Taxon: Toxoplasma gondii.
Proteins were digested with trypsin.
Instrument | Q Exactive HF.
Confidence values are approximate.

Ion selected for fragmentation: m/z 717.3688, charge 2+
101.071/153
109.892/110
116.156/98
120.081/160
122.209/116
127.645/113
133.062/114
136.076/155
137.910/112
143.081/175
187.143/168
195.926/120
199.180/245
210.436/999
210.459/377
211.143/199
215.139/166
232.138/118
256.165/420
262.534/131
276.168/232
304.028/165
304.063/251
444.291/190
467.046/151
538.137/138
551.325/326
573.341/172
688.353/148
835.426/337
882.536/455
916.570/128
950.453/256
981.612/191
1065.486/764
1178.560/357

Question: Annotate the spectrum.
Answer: y2 +GR = 232.138 | y4 +IV = 444.291 | y5 +E = 573.341 | y6 +D = 688.353 | y7 +F = 835.426 | y8 +D = 950.453 | y9 +D = 1065.486 | y10 +L = 1178.560 | b2 +AA = 143.081 | b3 +L = 256.165 | immonium F = 120.081

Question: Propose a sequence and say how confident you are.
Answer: {"AALLDDFDEIVGR": "99%"}

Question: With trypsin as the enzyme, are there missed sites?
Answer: No site was missed.

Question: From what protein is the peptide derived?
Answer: Eukaryotic translation initiation factor 3 subunit B (TGME49_222860, A0A125YS99), residues 147 to 159.

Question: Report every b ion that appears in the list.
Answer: b2 and b3.

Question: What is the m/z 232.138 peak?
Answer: m/z 232.138 = y2; the last 2 residues (GR), charge 1+.